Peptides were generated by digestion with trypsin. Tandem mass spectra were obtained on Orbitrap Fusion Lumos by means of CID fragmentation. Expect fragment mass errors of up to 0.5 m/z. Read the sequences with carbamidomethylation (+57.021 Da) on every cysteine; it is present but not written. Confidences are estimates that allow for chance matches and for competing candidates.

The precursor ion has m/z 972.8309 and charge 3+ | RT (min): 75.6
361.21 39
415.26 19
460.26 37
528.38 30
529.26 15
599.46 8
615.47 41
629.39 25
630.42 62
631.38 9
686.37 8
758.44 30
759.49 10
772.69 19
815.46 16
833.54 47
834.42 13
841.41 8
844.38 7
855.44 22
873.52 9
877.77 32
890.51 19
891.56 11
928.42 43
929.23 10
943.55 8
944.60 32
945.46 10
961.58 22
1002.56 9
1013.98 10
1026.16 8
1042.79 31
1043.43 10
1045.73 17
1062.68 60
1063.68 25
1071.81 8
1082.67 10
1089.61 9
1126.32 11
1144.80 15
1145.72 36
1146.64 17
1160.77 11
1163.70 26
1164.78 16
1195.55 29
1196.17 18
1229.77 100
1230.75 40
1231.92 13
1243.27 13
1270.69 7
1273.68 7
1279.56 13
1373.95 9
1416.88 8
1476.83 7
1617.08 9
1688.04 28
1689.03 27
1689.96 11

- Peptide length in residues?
  The peptide has 29 residues.

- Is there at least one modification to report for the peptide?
  No, there is none to report.

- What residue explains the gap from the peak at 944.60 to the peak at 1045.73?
  Delta = 101.13; match: threonine (T) (residue mass 101.05).

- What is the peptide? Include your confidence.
  TDVVITGFGATTPLGADAPSTWQGLVEGR
Estimated confidence: 0.99
Close rivals: -

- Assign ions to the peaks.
  361.21 y3
415.26 b4
460.26 y4
528.38 b5
615.47 y11++
629.39 b6
630.42 y6
631.38 y6 M+1
686.37 b7
758.44 y7
759.49 y7 M+1
772.69 y15++
815.46 b8-H2O
833.54 b8
834.42 b8 M+1
844.38 b18++
877.77 y17++
890.51 b9
891.56 b9 M+1
928.42 y18++
943.55 b10-H2O
944.60 y8
945.46 y8 M+1
961.58 b10
1013.98 y20++
1042.79 y21++
1045.73 y9
1062.68 b11
1063.68 b11 M+1
1144.80 y23++
1145.72 b12-H2O
1146.64 b12-H2O M+1
1163.70 b12
1164.78 b12 M+1
1195.55 y24++
1229.77 y11
1230.75 y11 M+1
1373.95 b14
1688.04 b18
1689.03 b18 M+1

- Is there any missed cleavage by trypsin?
  The peptide contains none.

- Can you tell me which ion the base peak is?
  m/z 1229.77 corresponds to y11, i.e. the last 11 residues (PSTWQGLVEGR), charge 1+.

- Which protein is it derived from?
  3-oxoacyl-ACP synthase (H641_00804, U1FGH5), residues 2 to 30 (other genes whose proteins hold it: 1).

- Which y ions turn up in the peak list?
  y3, y4, y6, y7, y8, y9, y11, y15, y17, y18, y20, y21, y23 and y24.